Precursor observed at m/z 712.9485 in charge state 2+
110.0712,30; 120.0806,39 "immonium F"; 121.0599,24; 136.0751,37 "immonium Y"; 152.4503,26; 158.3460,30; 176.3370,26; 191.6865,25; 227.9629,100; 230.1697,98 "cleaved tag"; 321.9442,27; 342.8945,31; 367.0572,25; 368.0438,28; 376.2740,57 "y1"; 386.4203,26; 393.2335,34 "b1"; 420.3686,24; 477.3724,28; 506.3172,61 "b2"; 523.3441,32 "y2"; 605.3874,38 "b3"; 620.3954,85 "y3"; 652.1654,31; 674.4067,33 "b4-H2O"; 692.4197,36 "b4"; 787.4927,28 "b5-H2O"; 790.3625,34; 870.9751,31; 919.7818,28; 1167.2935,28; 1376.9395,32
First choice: [+229.1629]-YIVSIPFK[+229.1629] (confidence 99%)
Modifications: a TMT 6/10/11-plex tag on the N-terminus and a TMT 6/10/11-plex tag on K8
Monoisotopic mass: 1423.8845 Da
Error: -1.4 ppm
Matched intensity: 48%
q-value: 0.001
Source protein: ORF (ORF, Q8I7Q1)
Location: 723-730

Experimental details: The sample was obtained from Drosophila melanogaster. Recorded for this sample: material: embryos; time: 18-24 h after egg laying; extract: anti-HA immunoprecipitation; mixed conditions: BRWD3-HA IP and Oregon-R control IP, 3 replicates each. Proteins were cut into peptides with trypsin. Which instrument and fragmentation? Orbitrap Fusion and HCD.